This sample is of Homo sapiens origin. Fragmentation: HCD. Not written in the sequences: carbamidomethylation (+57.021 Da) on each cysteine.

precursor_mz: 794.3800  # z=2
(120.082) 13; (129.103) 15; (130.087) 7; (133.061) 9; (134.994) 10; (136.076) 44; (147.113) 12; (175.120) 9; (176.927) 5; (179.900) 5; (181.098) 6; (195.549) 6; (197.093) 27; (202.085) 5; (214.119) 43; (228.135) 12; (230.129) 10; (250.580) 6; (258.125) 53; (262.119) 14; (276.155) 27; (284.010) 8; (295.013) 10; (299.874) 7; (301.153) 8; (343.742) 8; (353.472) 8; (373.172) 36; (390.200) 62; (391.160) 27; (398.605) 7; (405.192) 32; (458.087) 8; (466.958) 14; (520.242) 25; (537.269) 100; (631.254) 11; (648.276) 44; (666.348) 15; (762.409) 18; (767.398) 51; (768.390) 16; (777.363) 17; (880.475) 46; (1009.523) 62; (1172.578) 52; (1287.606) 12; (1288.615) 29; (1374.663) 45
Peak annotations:
mz,ion
147.113,y1+ +K
276.155,y2+ +E
666.348,y5+ +YNL
767.398,y6+ +T
880.475,y7+ +L
1009.523,y8+ +E
1172.578,y9+ +Y
1287.606,y10+ +D
1374.663,y11+ +S
214.119,b2+ +VN
301.153,b3+ +S
129.103,y1-H2O+
130.087,y1-NH3+
197.093,b2-NH3+
202.085,int(NS)
228.135,int(NL)
520.242,int(YNLE)
136.076,immonium Y
Candidate: VNSDYELTYNLEK (0.95)
PTMs: none; Monoisotopic mass: 1586.7464 Da; Precursor error: -0.6 ppm; Explained intensity: 46%; Backbone bonds with an ion: 9 of 12; Taxon: Homo sapiens; Measured neutral mass: 1586.745 Da; Residues whose order the peaks leave open: V1-N2, Y9-L11